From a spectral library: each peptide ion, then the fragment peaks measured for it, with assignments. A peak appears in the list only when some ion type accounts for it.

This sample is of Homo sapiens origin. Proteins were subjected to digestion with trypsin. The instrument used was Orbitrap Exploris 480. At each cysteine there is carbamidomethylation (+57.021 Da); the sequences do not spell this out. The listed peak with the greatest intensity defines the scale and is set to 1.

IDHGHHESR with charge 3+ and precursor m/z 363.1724
```
129.113; 0.218 (Imm-R)
175.118; 0.845 (y1)
262.151; 0.871 (y2)
264.631; 0.746 (y4²⁺)
287.136; 0.483 (y7³⁺)
333.159; 0.396 (y5²⁺)
391.196; 0.852 (y3)
430.202; 1.000 (y7²⁺)
478.709; 0.277 (y8-H2O²⁺)
487.714; 0.525 (y8²⁺)
528.250; 0.644 (y4)
665.315; 0.637 (y5)
722.327; 0.865 (y6)
```
Chance of being right: 99%

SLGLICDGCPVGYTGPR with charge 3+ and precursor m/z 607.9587
```
133.043; 0.255 (Imm-C(cam))
136.076; 0.138 (Imm-Y)
173.129; 0.455 (a2)
175.119; 0.114 (y1)
201.123; 0.184 (b2)
254.149; 0.085 (int(PVG))
258.145; 0.234 (b3)
274.122; 0.072 (int(IC))
284.197; 0.066 (int(LGL))
312.168; 0.081 (y3-NH3)
329.194; 0.107 (y3)
333.086; 0.093 (int(CDG))
343.235; 0.110 (a4)
371.229; 0.160 (b4)
413.215; 0.068 (y4-NH3)
423.726; 0.174 (y8²⁺)
430.239; 0.174 (y4)
493.113; 0.065 (int(CDGC))
593.307; 0.174 (y5)
633.305; 0.104 (y6-NH3)
650.327; 1.000 (y6)
749.394; 0.233 (y7)
846.449; 0.661 (y8)
```
Chance of being right: 99%